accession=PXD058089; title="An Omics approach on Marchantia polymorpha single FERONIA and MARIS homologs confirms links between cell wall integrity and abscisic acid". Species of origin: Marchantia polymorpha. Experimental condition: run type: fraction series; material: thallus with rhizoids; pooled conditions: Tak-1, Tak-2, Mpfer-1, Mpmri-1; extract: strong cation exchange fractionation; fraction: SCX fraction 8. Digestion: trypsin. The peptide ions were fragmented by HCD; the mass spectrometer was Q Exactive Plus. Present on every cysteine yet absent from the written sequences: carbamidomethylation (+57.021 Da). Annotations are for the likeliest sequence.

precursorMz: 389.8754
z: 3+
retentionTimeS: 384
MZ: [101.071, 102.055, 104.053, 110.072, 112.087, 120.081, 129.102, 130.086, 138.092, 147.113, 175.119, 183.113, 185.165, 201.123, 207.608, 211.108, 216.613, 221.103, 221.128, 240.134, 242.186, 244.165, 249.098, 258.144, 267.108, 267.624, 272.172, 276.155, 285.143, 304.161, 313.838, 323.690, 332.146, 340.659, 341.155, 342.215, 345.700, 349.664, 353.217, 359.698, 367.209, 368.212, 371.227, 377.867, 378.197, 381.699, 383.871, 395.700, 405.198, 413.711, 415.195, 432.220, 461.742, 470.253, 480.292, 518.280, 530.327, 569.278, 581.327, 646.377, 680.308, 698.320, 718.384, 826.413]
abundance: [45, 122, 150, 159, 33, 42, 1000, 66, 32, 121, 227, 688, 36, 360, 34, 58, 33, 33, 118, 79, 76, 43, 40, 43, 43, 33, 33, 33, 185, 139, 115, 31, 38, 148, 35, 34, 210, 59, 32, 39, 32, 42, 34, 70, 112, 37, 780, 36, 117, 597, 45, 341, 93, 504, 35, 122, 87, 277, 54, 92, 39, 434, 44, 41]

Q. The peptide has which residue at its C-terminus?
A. The residue is arginine (R).

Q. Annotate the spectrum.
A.
* 175.119 = y1 +R
* 304.161 = y2 +E
* 432.220 = y3 +Q
* 216.613 = y3^2+
* 569.278 = y4 +H
* 285.143 = y4^2+
* 698.320 = y5 +E
* 349.664 = y5^2+
* 826.413 = y6 +K
* 413.711 = y6^2+
* 470.253 = y7^2+ +L
* 313.838 = y7^3+
* 415.195 = y3-NH3
* 207.608 = y3-H2O^2+
* 680.308 = y5-H2O
* 340.659 = y5-H2O^2+
* 405.198 = y6-NH3^2+
* 461.742 = y7-NH3^2+
* 211.108 = b2-H2O
* 581.327 = b5-H2O
* 718.384 = b6-H2O
* 359.698 = b6-H2O^2+
* 102.055 = a1
* 201.123 = a2
* 383.871 = prec-H2O^3+
* 240.134 = int KE-H2O
* 242.186 = int LK
* 249.098 = int EH-H2O
* 258.144 = int KE
* 267.108 = int EH
* 353.217 = int LKE-H2O
* 371.227 = int LKE
* 101.071 = imm(Q)
* 110.072 = imm(H)
* 112.087 = imm(R-NH3)

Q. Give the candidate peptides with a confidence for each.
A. EVLKEHQER
Match confidence: 99%